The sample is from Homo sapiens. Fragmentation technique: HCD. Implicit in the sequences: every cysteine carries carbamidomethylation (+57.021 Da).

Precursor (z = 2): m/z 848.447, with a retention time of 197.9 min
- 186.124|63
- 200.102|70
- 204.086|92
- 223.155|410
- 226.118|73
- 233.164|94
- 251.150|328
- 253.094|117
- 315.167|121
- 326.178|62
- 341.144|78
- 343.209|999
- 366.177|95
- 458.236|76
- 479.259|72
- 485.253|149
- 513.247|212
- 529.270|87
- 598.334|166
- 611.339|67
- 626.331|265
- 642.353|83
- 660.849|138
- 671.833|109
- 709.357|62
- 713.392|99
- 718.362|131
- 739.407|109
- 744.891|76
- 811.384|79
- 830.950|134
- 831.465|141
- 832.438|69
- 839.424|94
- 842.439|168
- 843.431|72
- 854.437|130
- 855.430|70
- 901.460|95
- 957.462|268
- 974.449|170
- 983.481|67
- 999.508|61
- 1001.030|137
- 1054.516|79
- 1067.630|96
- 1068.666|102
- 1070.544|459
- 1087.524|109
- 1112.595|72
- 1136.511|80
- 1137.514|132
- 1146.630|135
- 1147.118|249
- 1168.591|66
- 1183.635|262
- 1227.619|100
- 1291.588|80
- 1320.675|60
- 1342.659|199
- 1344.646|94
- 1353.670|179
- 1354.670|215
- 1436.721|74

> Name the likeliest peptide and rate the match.
FIDHLLDEALADPAR
Match confidence: 0.99

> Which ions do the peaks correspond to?
mz,ion
223.155,int HL-CO
233.164,a2
251.150,int HL
253.094,int DH
326.178,y3-NH3
343.209,y3
366.177,int IDH
458.236,y4
479.259,int IDHL
485.253,a4
513.247,b4
529.270,y5
598.334,a5
626.331,b5
642.353,y6
660.849,y12++
709.357,y13-H2O++
713.392,y7
718.362,y13++
739.407,b6
839.424,parent-H2O++
842.439,y8
854.437,b7
957.462,y9
983.481,b8
1054.516,b9
1070.544,y10
1183.635,y11
1320.675,y12
1353.670,b12
1354.670,b12 13C

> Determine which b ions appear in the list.
b4, b5, b6, b7, b8, b9 and b12.

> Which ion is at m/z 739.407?
Assignment for m/z 739.407: b6, i.e. the first 6 residues (FIDHLL), charge 1+.

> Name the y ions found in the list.
y3, y4, y5, y6, y7, y8, y9, y10, y11, y12 and y13.

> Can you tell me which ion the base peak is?
The ion y3 gives the peak at m/z 343.209; it corresponds to the last 3 residues (PAR), charge 1+.